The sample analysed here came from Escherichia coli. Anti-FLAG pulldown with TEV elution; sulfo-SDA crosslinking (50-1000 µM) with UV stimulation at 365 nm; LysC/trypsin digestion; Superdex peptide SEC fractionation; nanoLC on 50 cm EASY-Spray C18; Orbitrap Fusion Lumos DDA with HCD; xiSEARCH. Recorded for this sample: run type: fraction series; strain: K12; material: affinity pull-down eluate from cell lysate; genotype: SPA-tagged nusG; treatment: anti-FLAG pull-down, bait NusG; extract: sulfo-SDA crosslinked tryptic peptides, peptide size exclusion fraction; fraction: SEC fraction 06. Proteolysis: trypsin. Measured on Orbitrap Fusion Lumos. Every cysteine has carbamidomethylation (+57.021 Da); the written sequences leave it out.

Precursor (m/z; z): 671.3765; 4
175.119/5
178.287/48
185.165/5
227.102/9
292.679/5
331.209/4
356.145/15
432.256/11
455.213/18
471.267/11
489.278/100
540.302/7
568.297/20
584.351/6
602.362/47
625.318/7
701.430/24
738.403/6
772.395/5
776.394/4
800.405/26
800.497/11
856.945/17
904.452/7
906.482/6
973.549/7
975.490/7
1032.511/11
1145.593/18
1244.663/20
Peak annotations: 175.119 = y1, 227.102 = PE internal, 292.679 = y6-18^2, 331.209 = y3, 356.145 = PEE internal, 432.256 = y4, 455.213 = PEEV internal, 471.267 = y5-18, 489.278 = y5, 568.297 = PEEVI internal, 584.351 = y6-18, 602.362 = y6, 625.318 = b6, 701.430 = y7, 738.403 = b7, 800.497 = y8, 856.945 = b16^2
Peptide call: GLPEEVIPDLAEHLQAGIVVLGTVGR
P(correct): 90%
Elemental formula: C120H200N32O37
Calculated mass: 2681.4752 Da
Matched intensity: 65%
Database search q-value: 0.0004
Protein match: Universal stress protein E (uspE, P0AAC2)
Location: 248-273
Neutral mass: 2681.477 Da
Residues whose order the peaks leave open: G1-V6, P8-A16, G17-I18, V24-G25